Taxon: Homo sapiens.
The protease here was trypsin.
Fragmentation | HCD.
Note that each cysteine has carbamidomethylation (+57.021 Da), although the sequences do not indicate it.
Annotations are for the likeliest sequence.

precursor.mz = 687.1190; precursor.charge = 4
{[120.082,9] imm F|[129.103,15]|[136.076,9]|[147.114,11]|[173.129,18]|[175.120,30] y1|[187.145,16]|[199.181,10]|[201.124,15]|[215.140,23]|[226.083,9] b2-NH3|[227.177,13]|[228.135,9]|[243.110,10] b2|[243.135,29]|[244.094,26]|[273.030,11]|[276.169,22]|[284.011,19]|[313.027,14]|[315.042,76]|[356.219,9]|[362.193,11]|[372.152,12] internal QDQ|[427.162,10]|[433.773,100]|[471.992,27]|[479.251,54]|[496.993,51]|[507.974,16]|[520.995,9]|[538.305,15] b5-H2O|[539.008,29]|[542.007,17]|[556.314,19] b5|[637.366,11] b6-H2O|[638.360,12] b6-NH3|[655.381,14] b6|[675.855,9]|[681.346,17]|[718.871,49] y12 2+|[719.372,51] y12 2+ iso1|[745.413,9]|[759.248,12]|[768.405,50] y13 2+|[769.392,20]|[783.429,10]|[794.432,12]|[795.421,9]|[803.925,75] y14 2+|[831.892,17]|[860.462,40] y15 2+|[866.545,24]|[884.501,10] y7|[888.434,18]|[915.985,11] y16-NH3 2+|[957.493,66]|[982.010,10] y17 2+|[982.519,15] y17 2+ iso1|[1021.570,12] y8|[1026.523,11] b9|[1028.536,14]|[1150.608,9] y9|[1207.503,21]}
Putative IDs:
* QNISLVQDQLAVSAQEHSFFLSKR (very strong)
PTMs: none
Chemical formula: C121H193N35O38
Explained intensity: 34%
Protein match: HAUS augmin-like complex subunit 3 (HAUS3, Q68CZ6)
Position in protein: 480-503
Protein's organism: Homo sapiens
Precursor neutral mass: 2744.447 Da